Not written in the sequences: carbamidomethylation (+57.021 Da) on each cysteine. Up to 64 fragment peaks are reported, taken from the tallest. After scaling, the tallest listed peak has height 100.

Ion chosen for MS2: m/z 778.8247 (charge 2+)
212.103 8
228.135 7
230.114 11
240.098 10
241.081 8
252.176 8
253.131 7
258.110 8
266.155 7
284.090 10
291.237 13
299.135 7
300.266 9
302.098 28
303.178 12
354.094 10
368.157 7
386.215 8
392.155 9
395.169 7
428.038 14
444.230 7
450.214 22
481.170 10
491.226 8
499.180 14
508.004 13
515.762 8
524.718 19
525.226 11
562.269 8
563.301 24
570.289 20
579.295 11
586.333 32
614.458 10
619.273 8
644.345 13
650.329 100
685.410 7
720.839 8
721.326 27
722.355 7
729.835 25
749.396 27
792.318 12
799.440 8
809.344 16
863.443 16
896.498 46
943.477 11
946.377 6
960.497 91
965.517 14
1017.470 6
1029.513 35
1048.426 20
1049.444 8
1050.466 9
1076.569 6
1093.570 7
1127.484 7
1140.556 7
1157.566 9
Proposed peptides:
1) DGEQS[+79.9663]PNVSLM[+15.9949]QR [99%]
Modified residues: phosphorylation on S5 and oxidation on M11
Matched intensity: 61%
Bond coverage: 9 of 12
From protein: DDB1- and CUL4-associated factor 6 (DCAF6, Q58WW2)
Residues: 332-344
Species: Homo sapiens
Measured neutral mass: 1555.635 Da
Stretches of unproven order: D1-E3, Q12-R13
Peak labels: 650.329 (y5) | 960.497 (y8) | 896.498 (y8-CH4SO) | 1029.513 (y9-H3PO4) | 586.333 (y5-CH4SO) | 302.098 (b3) | 749.396 (y6) | 729.835 (precursor-H3PO4++) | 563.301 (y4) | 450.214 (y3) | 809.344 (b8-H3PO4) | 863.443 (y7) | 499.180 (b5-H3PO4) | 303.178 (y2) | 943.477 (y8-NH3) | 230.114 (internal EQ-CO) | 579.295 (y10-H3PO4++) | 284.090 (b3-H2O) | 240.098 (internal EQ-H2O) | 1157.566 (y10-H3PO4) | 799.440 (y7-CH4SO) | 386.215 (y3-CH4SO) | 258.110 (internal EQ) | 212.103 (internal PN) | 619.273 (y10-H2O++) | 1127.484 (y9)

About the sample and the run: Taxon: Homo sapiens. Sample details: strain: Jurkat (CD22BBz CAR clone) co-incubated with NALM6; material: cells; time: 15 min co-incubation; extract: phosphopeptides (TiO2 and Fe-NTA enrichment); fraction: high pH fraction 5. The digest was prepared with trypsin. Instrument: Q Exactive HF-X (fragmentation by HCD).